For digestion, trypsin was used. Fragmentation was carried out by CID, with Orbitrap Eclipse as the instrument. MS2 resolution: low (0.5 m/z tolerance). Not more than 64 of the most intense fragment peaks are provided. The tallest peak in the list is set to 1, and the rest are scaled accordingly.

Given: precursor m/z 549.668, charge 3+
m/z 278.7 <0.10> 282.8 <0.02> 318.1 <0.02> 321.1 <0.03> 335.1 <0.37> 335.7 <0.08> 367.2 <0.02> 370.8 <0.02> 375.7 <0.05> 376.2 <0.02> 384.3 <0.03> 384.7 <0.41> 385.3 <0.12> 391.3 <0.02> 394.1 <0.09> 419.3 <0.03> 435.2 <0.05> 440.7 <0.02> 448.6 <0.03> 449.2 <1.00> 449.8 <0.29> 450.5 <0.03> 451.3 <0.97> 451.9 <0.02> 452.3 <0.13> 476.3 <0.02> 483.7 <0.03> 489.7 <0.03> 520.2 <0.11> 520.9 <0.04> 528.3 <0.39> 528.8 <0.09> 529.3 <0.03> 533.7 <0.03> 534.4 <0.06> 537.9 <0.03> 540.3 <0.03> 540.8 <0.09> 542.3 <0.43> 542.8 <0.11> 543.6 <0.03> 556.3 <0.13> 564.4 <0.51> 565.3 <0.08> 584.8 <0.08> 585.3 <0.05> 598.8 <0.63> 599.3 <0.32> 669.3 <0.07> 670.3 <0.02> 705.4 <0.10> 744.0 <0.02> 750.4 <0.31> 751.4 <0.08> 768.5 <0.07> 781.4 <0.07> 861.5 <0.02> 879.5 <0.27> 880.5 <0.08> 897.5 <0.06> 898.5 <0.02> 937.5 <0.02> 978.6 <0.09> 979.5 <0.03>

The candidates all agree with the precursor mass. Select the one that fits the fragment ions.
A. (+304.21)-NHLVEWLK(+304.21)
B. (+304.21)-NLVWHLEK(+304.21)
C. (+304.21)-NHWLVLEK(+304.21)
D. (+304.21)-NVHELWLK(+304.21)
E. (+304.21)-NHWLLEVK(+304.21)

Selected: A, (+304.21)-NHLVEWLK(+304.21). Matched b and y ions stand at 20 for A, 4 for B, 6 for C, 11 for D and 5 for E.

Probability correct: 0.99
Peak annotations: 451.3 y1, 564.4 y2, 750.4 y3, 879.5 y4, 978.6 y5, 489.7 y5^2+, 419.3 b1, 556.3 b2, 278.7 b2^2+, 669.3 b3, 335.1 b3^2+, 768.5 b4, 384.7 b4^2+, 897.5 b5, 449.2 b5^2+, 542.3 b6^2+, 598.8 b7^2+, 861.5 y4-H2O, 391.3 a1, 528.3 a2, 565.3 y2 isotope, 670.3 b3 isotope, 880.5 y4 isotope, 898.5 b5 isotope, 979.5 y5 isotope